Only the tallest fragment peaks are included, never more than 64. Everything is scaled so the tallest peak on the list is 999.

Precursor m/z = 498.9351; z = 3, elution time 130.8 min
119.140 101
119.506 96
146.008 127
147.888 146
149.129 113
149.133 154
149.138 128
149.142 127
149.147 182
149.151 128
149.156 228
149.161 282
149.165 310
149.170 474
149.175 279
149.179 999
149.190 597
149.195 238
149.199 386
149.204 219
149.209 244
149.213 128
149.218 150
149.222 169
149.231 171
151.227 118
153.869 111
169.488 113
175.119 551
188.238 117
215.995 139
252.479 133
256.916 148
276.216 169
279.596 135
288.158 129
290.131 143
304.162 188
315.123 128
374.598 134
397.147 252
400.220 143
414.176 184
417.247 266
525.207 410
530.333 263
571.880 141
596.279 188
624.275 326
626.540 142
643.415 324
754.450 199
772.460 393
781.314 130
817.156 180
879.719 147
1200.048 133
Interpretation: SGHDQVVELLLER
Confidence: 0.99
Elemental formula: C64H107N19O22
Calculated mass: 1493.7838 Da
Mass error: -0.2 ppm
Cleavages seen: 9 of 12
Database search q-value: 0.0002
From protein: Ankyrin-2 (Ank2, Q8C8R3)
Location: 309-321
Taxon: Mus musculus
Measured neutral mass: 1493.783 Da
Residues the ladder does not order: S1-D4
Fragment ions: 175.119 y1, 304.162 y2, 397.147 b4, 400.220 y3-NH3, 417.247 y3, 525.207 b5, 530.333 y4, 596.279 a6, 624.275 b6, 643.415 y5, 754.450 y6-H2O, 772.460 y6

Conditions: Species: Mus musculus. Cortex synaptic (Triton-insoluble) fraction; urea/thiourea extraction, barocycler trypsin digestion, TMTpro 16plex labelling, high-pH reversed-phase fractionation with concatenation; nanoLC C18 on Orbitrap Eclipse with FAIMS (CV -45/-60/-75), HCD MS2. Recorded for this sample: strain: Ts65Dn x B6C3F1 offspring; material: cerebral cortex synaptic fraction; extract: Triton-insoluble synaptic fraction. Digestion protease: trypsin.